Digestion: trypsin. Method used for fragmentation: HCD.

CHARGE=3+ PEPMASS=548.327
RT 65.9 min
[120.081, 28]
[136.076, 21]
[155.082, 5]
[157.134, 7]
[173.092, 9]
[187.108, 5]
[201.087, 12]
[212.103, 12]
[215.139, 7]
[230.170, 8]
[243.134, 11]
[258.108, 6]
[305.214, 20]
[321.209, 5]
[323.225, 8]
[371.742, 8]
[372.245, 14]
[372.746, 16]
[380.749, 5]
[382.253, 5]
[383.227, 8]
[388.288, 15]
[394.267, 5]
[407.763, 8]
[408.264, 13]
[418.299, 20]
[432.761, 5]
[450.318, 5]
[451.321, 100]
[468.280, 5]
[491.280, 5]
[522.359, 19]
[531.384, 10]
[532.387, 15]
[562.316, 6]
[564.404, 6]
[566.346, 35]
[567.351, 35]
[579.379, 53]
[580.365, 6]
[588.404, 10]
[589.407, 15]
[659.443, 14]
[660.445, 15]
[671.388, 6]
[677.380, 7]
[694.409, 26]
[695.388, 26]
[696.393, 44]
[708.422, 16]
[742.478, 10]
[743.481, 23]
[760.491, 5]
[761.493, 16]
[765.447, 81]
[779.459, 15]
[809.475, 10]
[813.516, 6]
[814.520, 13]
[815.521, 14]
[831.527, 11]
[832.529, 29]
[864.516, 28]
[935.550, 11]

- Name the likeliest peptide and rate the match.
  {"(+304.21)-IEFAVAEGAK(+304.21)": "99%"}

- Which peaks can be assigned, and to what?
  451.321 y1; 522.359 y2; 579.379 y3; 708.422 y4; 779.459 y5; 418.299 b1; 694.409 b3; 765.447 b4; 864.516 b5; 935.550 b6; 258.108 internal AEG; 120.081 Imm-F; 305.214 whole tag